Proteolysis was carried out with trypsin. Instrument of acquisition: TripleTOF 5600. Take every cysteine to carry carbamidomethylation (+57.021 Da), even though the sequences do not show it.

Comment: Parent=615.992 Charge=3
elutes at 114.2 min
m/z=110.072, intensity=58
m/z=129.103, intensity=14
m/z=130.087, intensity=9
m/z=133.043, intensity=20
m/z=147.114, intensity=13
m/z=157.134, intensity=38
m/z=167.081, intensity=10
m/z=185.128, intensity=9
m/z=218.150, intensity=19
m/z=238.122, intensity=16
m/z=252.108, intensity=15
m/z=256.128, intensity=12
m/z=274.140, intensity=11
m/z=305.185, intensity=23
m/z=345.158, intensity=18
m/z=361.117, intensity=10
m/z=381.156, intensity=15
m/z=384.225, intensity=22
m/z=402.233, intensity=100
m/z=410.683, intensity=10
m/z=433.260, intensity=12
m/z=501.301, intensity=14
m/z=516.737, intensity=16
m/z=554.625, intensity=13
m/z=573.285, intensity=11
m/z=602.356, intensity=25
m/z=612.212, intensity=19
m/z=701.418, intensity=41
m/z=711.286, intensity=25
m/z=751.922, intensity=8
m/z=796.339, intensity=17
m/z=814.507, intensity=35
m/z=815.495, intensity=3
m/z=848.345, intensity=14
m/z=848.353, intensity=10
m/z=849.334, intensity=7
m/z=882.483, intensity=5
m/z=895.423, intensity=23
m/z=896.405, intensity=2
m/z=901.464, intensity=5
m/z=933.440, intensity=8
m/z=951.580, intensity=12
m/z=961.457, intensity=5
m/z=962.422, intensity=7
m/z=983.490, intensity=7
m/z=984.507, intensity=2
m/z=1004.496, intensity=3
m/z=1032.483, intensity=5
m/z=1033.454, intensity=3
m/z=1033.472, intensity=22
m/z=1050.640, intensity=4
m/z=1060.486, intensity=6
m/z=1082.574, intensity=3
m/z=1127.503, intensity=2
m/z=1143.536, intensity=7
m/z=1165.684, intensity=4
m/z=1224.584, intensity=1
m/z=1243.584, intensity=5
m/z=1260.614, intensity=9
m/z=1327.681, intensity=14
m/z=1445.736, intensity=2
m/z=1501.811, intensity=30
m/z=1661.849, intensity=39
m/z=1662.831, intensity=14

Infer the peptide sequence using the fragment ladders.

The precursor's neutral mass is 1844.954 Da, given m/z 615.992 and charge 3+.

The y ions, taken from the C-terminus, build up from water plus a proton (19.018):
y1 147.114: +128.096 = K
y2 218.150: +71.036 = A
y3 305.185: +87.035 = S
y4 402.233: +97.048 = P
y5 501.301: +99.068 = V
y6 602.356: +101.055 = T
y7 701.418: +99.062 = V
y8 814.507: +113.089 = L/I
y9 951.580: +137.073 = H
y10 1050.640: +99.060 = V
y ion 1501.811: +451.171 = residues not identified by this step
y ion 1661.849: +160.038 = C(+57.02)
Intact peptide (MH+) less the final y ion: 184.11 = tentatively A + L/I, order unknown

The b series goes from the N-terminus, and its starting value is a proton (1.007):
b2 185.128: +184.121 = tentatively A + L/I, order unknown
b3 345.158: +160.030 = C(+57.02)
b ion 796.339: +451.181 = residues not identified by this step
b ion 895.423: +99.084 = V
b ion 1032.483: +137.060 = H

That gives [184.121 Da]C[451.181 Da]VHLVTVPSAK; these steps do not settle the rest. Read L as L or I.

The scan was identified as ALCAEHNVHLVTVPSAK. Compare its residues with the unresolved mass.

Gap 184.121 -> AL (184.121)
Gap 451.181 -> AEHN (451.182)
Total: 1844.957 Da calculated, 1844.954 Da from the precursor.

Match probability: 99%
Identified fragments: y1+ at 147.114 | y2+ at 218.150 | y3+ at 305.185 | y4+ at 402.233 | y5+ at 501.301 | y6+ at 602.356 | y7+ at 701.418 | y8+ at 814.507 | y9+ at 951.580 | y10+ at 1050.640 | y14+ at 1501.811 | y15+ at 1661.849 | y15+++ at 554.625 | b2+ at 185.128 | b3+ at 345.158 | b7+ at 796.339 | b8+ at 895.423 | b9+ at 1032.483 | b9++ at 516.737 | b10++ at 573.285 | y1-H2O+ at 129.103 | y1-NH3+ at 130.087 | y4-H2O+ at 384.225 | b12-H2O+ at 1327.681 | a2+ at 157.134 | internal HN at 252.108 | internal CAE at 361.117 | internal EHN at 381.156 | immonium H at 110.072 | immonium C(cam) at 133.043